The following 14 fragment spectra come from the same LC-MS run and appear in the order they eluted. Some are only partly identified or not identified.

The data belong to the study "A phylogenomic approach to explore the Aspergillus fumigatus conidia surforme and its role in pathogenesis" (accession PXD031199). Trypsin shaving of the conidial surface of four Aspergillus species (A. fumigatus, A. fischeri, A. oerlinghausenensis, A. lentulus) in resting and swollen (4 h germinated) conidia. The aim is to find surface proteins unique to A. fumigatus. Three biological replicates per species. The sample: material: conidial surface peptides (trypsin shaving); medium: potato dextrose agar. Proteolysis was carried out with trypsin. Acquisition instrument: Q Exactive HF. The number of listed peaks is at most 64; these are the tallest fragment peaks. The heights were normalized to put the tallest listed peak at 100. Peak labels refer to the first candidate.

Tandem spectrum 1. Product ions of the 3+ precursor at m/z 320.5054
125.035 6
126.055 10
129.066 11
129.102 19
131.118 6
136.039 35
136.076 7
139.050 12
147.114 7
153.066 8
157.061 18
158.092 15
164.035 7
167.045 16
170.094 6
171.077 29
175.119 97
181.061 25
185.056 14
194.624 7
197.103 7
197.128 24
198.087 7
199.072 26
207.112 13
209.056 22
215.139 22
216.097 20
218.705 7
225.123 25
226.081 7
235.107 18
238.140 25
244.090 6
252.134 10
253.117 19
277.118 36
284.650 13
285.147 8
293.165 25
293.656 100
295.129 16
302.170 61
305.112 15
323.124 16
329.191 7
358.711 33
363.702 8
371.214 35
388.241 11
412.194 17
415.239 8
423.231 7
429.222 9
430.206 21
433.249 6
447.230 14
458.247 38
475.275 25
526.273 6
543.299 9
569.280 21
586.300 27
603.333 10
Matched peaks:
175.119	y1
388.241	y3
194.624	y3²⁺
475.275	y4
238.140	y4²⁺
603.333	y6
302.170	y6²⁺
423.231	y8²⁺
158.092	y1-NH3
371.214	y3-NH3
458.247	y4-NH3
586.300	y6-NH3
293.165	y6-H2O²⁺
293.656	y6-NH3²⁺
198.087	AGS-H2O internal
216.097	AGS internal
Peptide: NIEAGSGRR, 85%
Error: -0.1 ppm
Share of listed intensity explained: 42%
Neutral mass: 958.494 Da

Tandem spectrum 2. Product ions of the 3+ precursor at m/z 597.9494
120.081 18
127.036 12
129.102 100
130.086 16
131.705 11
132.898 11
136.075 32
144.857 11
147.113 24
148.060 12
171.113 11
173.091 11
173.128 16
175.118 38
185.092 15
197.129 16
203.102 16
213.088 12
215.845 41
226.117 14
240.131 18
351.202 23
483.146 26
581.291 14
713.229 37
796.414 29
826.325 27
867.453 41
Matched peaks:
147.113	y1
351.202	y3
581.291	y5
796.414	y7
867.453	y8
713.229	b6
826.325	b7
129.102	y1-H2O
130.086	y1-NH3
213.088	b2-H2O
203.102	a2
483.146	HDDD internal
120.081	imm(F)
Peptide: TEHDDDLVASKTEGFK, 90%
Error: -3.3 ppm
Share of listed intensity explained: 59%
Neutral mass: 1790.826 Da

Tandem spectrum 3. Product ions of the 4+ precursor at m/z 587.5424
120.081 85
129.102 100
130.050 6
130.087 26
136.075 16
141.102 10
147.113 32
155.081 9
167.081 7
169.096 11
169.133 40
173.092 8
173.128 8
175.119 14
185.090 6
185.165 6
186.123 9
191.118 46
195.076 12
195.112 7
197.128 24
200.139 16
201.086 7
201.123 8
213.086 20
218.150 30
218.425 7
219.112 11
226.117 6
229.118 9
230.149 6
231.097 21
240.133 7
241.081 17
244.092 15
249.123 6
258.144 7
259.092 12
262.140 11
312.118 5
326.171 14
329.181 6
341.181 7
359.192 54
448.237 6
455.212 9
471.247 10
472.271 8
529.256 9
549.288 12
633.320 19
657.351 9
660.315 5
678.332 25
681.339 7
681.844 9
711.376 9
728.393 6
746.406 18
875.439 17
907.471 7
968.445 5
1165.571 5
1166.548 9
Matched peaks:
147.113	y1
218.150	y2
448.237	y4
549.288	y5
678.332	y6
907.471	y8
1165.571	y10
681.339	y12²⁺
259.092	b2
129.102	y1-H2O
130.087	y1-NH3
200.139	y2-H2O
201.123	y2-NH3
329.181	y3-H2O
660.315	y6-H2O
241.081	b2-H2O
312.118	b3-H2O
231.097	a2
240.133	AAP internal
326.171	PVE internal
341.181	ETK-H2O internal
359.192	ETK internal
455.212	PVEE internal
681.844	y12²⁺+i
Peptide: EEAKKEEAAPVEETKETTEAK, 90%
Error: -1.4 ppm
Share of listed intensity explained: 45%
Neutral mass: 2346.140 Da

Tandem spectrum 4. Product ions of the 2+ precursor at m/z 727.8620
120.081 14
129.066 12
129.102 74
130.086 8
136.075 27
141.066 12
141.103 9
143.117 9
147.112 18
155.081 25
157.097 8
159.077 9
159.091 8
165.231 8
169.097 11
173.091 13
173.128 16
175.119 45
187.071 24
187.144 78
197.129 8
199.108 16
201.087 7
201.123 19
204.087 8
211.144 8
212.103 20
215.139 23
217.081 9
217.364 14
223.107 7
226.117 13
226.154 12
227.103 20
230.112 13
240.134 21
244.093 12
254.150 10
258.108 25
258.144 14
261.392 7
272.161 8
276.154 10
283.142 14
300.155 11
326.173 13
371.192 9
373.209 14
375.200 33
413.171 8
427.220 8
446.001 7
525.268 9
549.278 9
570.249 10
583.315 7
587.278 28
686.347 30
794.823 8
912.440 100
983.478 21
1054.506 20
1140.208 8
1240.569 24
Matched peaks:
175.119	y1
375.200	y3
587.278	y5
686.347	y6
912.440	y8
983.478	y9
1054.506	y10
1240.569	y12
215.139	b2
272.161	b3
570.249	y5-NH3
197.129	b2-H2O
254.150	b3-H2O
525.268	b6-H2O
187.144	a2
240.134	AAP internal
258.108	GEA internal
300.155	LGE internal
326.173	PEV internal
371.192	LGEA internal
Peptide: TLGEAAPEVPDAER, 99%
Error: +3.1 ppm
Share of listed intensity explained: 47%
Neutral mass: 1453.709 Da

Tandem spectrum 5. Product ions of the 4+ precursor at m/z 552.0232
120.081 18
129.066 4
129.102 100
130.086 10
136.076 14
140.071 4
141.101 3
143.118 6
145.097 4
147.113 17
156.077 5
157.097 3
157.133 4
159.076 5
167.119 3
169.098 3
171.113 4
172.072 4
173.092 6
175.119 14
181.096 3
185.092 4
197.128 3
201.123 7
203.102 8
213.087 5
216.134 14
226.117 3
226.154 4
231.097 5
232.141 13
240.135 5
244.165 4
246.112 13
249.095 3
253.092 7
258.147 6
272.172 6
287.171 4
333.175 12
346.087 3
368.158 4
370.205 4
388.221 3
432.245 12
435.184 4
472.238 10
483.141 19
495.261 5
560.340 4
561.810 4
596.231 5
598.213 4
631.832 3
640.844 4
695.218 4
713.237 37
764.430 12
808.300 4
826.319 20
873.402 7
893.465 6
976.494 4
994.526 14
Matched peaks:
147.113	y1
333.175	y3
432.245	y4
560.340	y5
764.430	y7
893.465	y8
994.526	y9
561.810	y10²⁺
640.844	y12²⁺
231.097	b2
368.158	b3
598.213	b5
713.237	b6
826.319	b7
129.102	y1-H2O
130.086	y1-NH3
258.147	y2-H2O
976.494	y9-H2O
631.832	y12-H2O²⁺
213.087	b2-H2O
695.218	b6-H2O
808.300	b7-H2O
203.102	a2
287.171	ASK internal
346.087	DDD internal
388.221	ASKT internal
435.184	TEGF internal
120.081	imm(F)
Peptide: TEHDDDLVASKTEGFKVGEK, 99%
Error: +1.8 ppm
Share of listed intensity explained: 59%
Neutral mass: 2204.064 Da

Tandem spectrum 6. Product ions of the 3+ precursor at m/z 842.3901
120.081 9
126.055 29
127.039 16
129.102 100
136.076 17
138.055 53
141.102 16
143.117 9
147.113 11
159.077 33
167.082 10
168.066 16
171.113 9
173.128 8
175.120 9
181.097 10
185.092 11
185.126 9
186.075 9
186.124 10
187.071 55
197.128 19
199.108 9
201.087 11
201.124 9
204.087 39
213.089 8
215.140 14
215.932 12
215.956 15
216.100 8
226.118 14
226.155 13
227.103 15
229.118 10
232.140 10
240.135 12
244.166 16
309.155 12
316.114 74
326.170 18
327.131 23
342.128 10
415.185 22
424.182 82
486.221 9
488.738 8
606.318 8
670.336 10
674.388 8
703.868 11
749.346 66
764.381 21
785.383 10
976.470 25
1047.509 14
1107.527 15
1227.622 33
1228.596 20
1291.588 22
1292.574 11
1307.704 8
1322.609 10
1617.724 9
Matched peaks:
175.120	y1
232.140	y2
181.097	y3²⁺
764.381	y7
976.470	y9
488.738	y9²⁺
1047.509	y10
1291.588	y12
187.071	b2
316.114	b3
415.185	b4
486.221	b5
159.077	a2
309.155	PPN internal
326.170	DPI internal
327.131	PND internal
424.182	PPND internal
Peptide: DAEVAPPNDPIDPM[Oxidation]APDSSTKEGR, 65%; DAEVAPPNDPLDPM[Oxidation]APDSSTKEGR, 20%
Mass alone cannot separate the I and L versions.
Neutral mass: 2524.148 Da

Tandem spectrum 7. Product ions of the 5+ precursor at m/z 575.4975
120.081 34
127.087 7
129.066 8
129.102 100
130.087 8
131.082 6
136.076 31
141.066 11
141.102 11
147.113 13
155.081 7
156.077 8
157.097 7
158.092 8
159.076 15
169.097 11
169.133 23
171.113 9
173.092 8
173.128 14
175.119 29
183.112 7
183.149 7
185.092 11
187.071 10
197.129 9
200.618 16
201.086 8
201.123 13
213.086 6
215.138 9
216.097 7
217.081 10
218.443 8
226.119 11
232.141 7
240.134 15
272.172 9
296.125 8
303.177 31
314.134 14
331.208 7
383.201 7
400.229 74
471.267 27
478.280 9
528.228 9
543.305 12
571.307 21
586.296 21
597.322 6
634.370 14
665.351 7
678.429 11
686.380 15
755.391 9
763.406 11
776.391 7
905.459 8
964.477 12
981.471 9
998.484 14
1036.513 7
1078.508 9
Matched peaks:
175.119	y1
232.141	y2
303.177	y3
400.229	y4
200.618	y4²⁺
471.267	y5
586.296	y6
998.484	y10
571.307	b5
158.092	y1-NH3
383.201	y4-NH3
981.471	y10-NH3
240.134	b2-H2O
226.119	PAG internal
296.125	PSE-H2O internal
314.134	PSE internal
528.228	PSEVD internal
Peptide: KEAEIPPERETVGPDVKPSEVDAPAGR, 90%
Error: -1.9 ppm
Share of listed intensity explained: 35%
Neutral mass: 2872.451 Da

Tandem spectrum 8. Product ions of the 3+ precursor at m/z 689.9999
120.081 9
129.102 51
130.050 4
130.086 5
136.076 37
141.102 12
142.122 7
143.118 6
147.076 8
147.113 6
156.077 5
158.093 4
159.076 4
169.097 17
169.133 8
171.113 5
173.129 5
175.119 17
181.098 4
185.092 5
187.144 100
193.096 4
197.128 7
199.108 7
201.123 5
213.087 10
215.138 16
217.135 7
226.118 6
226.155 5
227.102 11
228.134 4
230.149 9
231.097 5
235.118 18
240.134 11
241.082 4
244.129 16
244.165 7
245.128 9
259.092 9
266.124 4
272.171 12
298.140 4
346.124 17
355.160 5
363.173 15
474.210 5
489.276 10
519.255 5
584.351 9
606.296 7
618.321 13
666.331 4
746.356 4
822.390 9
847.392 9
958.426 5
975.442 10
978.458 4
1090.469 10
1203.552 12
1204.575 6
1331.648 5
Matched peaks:
175.119	y1
489.276	y4
618.321	y5
847.392	y7
975.442	y8
1090.469	y9
1203.552	y10
1331.648	y11
666.331	y11²⁺
215.138	b2
158.093	y1-NH3
958.426	y8-NH3
197.128	b2-H2O
1204.575	b10-NH3
187.144	a2
136.076	imm(Y)
Peptide: TIEEYTKLDQNDESLNR, 99%
Error: +1.1 ppm
Share of listed intensity explained: 39%
Neutral mass: 2066.978 Da

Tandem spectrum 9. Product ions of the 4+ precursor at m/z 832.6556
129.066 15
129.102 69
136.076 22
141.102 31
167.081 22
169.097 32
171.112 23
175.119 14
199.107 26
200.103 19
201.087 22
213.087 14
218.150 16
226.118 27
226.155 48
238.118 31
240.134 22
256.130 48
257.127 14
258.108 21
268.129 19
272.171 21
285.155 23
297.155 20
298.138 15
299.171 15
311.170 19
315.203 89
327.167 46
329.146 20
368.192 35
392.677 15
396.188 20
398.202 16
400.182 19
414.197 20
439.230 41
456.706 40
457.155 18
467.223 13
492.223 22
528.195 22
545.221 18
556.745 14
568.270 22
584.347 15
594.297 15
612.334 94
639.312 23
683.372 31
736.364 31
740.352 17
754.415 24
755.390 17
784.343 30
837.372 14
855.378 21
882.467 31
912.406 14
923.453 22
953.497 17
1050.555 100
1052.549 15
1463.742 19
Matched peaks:
218.150	y2
315.203	y3
612.334	y6
683.372	y7
754.415	y8
882.467	y10
953.497	y11
1050.555	y12
1463.742	y16
545.221	b5
784.343	b8
855.378	b9
912.406	b10
213.087	b2-NH3
457.155	b4-NH3
528.195	b5-NH3
837.372	b9-H2O
200.103	AAG internal
226.118	PAG internal
238.118	APS-H2O internal
240.134	APA internal
256.130	APS internal
258.108	GAE internal
285.155	ANV internal
297.155	QPA internal
298.138	PAE internal
311.170	APAA internal
327.167	APSA internal
329.146	AGAE internal
368.192	PAAAG internal
414.197	PTSQ internal
439.230	PAAAGA internal
Peptide: QTEDAPAAAGAEAANVAPSAAPTSQPAGAAAPAEPKA, 90%
Error: -2.5 ppm
Share of listed intensity explained: 57%
Neutral mass: 3326.593 Da

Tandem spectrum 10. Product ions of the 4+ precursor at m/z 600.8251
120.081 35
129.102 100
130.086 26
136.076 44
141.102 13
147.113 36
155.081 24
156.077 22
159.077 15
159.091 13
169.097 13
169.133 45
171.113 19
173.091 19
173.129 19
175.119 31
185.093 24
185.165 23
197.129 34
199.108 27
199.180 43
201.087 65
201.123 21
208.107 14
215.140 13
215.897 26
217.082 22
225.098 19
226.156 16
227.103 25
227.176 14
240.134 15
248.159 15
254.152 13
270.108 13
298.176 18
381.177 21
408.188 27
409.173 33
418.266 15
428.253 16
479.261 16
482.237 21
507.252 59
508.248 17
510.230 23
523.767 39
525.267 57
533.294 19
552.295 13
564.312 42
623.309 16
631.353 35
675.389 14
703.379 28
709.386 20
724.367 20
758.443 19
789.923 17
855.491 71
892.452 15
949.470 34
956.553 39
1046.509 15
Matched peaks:
147.113	y1
248.159	y2
418.266	y4
533.294	y5
758.443	y7
855.491	y8
428.253	y8²⁺
956.553	y9
789.923	y15²⁺
525.267	b5
129.102	y1-H2O
130.086	y1-NH3
201.123	y4-NH3²⁺
208.107	b2-H2O
408.188	b4-H2O
409.173	b4-NH3
507.252	b5-H2O
508.248	b5-NH3
703.379	b7-H2O
298.176	PVT internal
510.230	PSTSH internal
Peptide: QPAEVPVTPSTSHITPPKDGLTK, 90%
Error: +0.7 ppm
Share of listed intensity explained: 39%
Neutral mass: 2399.271 Da

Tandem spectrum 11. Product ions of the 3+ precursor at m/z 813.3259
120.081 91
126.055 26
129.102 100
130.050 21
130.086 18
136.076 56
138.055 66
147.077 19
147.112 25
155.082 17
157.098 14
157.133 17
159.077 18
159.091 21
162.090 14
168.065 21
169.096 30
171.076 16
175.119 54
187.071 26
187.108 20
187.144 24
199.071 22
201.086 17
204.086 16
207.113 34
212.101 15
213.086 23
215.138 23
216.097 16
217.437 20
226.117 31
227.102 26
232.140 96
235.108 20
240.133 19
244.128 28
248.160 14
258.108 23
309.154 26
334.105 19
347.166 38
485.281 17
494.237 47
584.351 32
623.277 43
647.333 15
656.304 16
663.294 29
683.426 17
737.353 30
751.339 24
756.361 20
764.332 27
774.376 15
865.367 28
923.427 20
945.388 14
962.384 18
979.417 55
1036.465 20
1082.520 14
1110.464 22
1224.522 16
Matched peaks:
175.119	y1
232.140	y2
347.166	y3
494.237	y4
623.277	y5
751.339	y6
865.367	y7
979.417	y8
1110.464	y9
235.108	b2
962.384	y8-NH3
207.113	a2
258.108	ADA internal
334.105	AM[Oxidation]D internal
120.081	imm(F)
Peptide: FSSDTEADAAM[Oxidation]DAMNNQEFDGR, 85%
Error: +5.1 ppm
Share of listed intensity explained: 34%
Neutral mass: 2436.956 Da

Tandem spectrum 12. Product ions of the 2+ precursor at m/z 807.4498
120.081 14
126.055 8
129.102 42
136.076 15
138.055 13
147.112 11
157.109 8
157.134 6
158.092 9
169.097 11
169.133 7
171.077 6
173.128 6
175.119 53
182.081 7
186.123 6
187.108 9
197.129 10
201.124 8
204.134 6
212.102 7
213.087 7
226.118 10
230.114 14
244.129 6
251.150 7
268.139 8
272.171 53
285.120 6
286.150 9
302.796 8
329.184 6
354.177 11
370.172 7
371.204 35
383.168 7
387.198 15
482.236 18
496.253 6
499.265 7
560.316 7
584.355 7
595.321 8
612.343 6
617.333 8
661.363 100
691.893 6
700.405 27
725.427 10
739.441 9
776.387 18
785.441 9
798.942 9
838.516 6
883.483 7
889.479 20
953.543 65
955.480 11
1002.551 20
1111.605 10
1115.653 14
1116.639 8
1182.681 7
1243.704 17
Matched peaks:
175.119	y1
560.316	y4
776.387	y6
889.479	y7
1002.551	y8
612.343	b7
725.427	b8
838.516	b9
157.109	y1-H2O
158.092	y1-NH3
286.150	y2-NH3
387.198	y3-NH3
798.942	precursor-NH3²⁺
Peptide: TGGTVVPILSERTQR, 90%
Error: -2.9 ppm
Share of listed intensity explained: 21%
Neutral mass: 1612.885 Da

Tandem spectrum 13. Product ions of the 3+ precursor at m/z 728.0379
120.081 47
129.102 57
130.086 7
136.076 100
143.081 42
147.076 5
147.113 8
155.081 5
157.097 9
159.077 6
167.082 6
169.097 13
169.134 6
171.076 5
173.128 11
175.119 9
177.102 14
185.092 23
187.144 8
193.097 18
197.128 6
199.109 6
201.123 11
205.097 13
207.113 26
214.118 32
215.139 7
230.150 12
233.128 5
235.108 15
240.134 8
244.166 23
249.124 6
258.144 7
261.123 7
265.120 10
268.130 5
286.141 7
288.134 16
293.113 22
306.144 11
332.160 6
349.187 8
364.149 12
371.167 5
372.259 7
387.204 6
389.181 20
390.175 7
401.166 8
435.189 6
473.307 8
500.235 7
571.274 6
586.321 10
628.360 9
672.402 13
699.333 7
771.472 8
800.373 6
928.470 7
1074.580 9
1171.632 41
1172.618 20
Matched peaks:
147.113	y1
244.166	y2
372.259	y3
473.307	y4
672.402	y6
771.472	y7
1074.580	y10
1171.632	y11
586.321	y11²⁺
143.081	b2
214.118	b3
129.102	y1-H2O
130.086	y1-NH3
268.130	EVG-H2O internal
286.141	EVG internal
306.144	AAY internal
364.149	AYE internal
401.166	PSSE internal
435.189	AAYE internal
500.235	PSSEV internal
571.274	PSSEVA internal
120.081	imm(F)
136.076	imm(Y)
Peptide: AAAYEVGFTTPSSEVAQTKPK, 99%
Error: -1.6 ppm
Share of listed intensity explained: 53%
Neutral mass: 2181.092 Da

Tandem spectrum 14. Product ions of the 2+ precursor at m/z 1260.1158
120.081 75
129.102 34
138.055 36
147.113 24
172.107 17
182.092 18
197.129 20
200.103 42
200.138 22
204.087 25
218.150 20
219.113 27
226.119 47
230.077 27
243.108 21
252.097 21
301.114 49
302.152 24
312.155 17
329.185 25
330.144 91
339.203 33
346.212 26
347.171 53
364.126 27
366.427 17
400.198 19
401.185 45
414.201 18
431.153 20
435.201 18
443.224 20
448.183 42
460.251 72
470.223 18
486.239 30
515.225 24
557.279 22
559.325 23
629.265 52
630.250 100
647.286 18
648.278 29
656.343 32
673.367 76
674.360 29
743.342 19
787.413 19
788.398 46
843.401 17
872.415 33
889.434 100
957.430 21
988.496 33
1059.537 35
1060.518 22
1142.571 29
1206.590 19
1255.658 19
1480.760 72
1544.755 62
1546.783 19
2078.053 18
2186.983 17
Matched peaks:
147.113	y1
218.150	y2
346.212	y3
460.251	y4
559.325	y5
673.367	y6
788.398	y7
889.434	y8
988.496	y9
1059.537	y10
1206.590	y11
1544.755	y14
200.103	b2
347.171	b3
647.286	b6
129.102	y1-H2O
200.138	y2-H2O
329.185	y3-NH3
443.224	y4-NH3
656.343	y6-NH3
872.415	y8-NH3
1255.658	y12-CH4SO
182.092	b2-H2O
330.144	b3-NH3
400.198	b4-H2O
401.185	b4-NH3
515.225	b5-NH3
629.265	b6-H2O
630.250	b6-NH3
743.342	b7-NH3
843.401	b8-H2O
957.430	b9-H2O
172.107	a2
219.113	AF internal
226.119	PQ internal
230.077	ND internal
243.108	NQ internal
301.114	AND internal
339.203	PQL internal
414.201	ANDL internal
448.183	FAND internal
486.239	PQLM[Oxidation] internal
557.279	PQLM[Oxidation]A internal
120.081	imm(F)
Peptide: QAFANDLTNPQLM[Oxidation]AVTDNVNQAK, 99%
Error: +1.9 ppm
Share of listed intensity explained: 77%
Neutral mass: 2518.217 Da